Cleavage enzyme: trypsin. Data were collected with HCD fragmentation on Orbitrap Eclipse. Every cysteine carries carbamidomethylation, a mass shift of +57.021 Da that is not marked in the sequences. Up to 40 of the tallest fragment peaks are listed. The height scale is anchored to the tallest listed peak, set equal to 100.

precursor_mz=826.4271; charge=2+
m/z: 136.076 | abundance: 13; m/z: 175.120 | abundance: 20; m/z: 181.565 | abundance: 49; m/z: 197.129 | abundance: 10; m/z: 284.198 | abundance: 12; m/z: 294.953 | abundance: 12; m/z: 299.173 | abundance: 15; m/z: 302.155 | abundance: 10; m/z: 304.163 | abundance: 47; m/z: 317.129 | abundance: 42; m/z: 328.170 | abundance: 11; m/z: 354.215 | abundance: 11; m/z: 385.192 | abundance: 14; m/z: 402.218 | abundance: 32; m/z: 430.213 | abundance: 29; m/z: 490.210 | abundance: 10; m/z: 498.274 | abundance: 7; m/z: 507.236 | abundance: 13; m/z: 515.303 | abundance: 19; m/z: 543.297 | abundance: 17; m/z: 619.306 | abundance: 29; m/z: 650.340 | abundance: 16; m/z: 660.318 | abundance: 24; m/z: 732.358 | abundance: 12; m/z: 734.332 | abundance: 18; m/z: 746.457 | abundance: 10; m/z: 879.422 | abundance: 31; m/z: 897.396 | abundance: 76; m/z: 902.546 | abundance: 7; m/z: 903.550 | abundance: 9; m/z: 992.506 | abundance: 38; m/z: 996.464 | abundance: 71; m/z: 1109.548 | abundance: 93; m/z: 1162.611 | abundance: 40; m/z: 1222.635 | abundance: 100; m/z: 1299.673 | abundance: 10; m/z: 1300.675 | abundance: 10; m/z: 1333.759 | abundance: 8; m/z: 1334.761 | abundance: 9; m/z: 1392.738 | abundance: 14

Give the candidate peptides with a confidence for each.
GAMGIILVYDVTDER
P(correct): 0.99

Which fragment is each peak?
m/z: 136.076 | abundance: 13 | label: Y immonium; m/z: 175.120 | abundance: 20 | label: y1+; m/z: 181.565 | abundance: 49 | label: ?; m/z: 197.129 | abundance: 10 | label: ?; m/z: 284.198 | abundance: 12 | label: internal-GII; m/z: 294.953 | abundance: 12 | label: ?; m/z: 299.173 | abundance: 15 | label: ?; m/z: 302.155 | abundance: 10 | label: internal-MGI; m/z: 304.163 | abundance: 47 | label: y2+; m/z: 317.129 | abundance: 42 | label: b4+; m/z: 328.170 | abundance: 11 | label: ?; m/z: 354.215 | abundance: 11 | label: ?; m/z: 385.192 | abundance: 14 | label: ?; m/z: 402.218 | abundance: 32 | label: a5+; m/z: 430.213 | abundance: 29 | label: b5+; m/z: 490.210 | abundance: 10 | label: ?; m/z: 498.274 | abundance: 7 | label: ?; m/z: 507.236 | abundance: 13 | label: ?; m/z: 515.303 | abundance: 19 | label: a6+; m/z: 543.297 | abundance: 17 | label: b6+; m/z: 619.306 | abundance: 29 | label: y5+; m/z: 650.340 | abundance: 16 | label: ?; m/z: 660.318 | abundance: 24 | label: ?; m/z: 732.358 | abundance: 12 | label: ?; m/z: 734.332 | abundance: 18 | label: y6+; m/z: 746.457 | abundance: 10 | label: ?; m/z: 879.422 | abundance: 31 | label: ?; m/z: 897.396 | abundance: 76 | label: y7+; m/z: 902.546 | abundance: 7 | label: ?; m/z: 903.550 | abundance: 9 | label: ?; m/z: 992.506 | abundance: 38 | label: ?; m/z: 996.464 | abundance: 71 | label: y8+; m/z: 1109.548 | abundance: 93 | label: y9+; m/z: 1162.611 | abundance: 40 | label: ?; m/z: 1222.635 | abundance: 100 | label: y10+; m/z: 1299.673 | abundance: 10 | label: ?; m/z: 1300.675 | abundance: 10 | label: ?; m/z: 1333.759 | abundance: 8 | label: ?; m/z: 1334.761 | abundance: 9 | label: ?; m/z: 1392.738 | abundance: 14 | label: y12+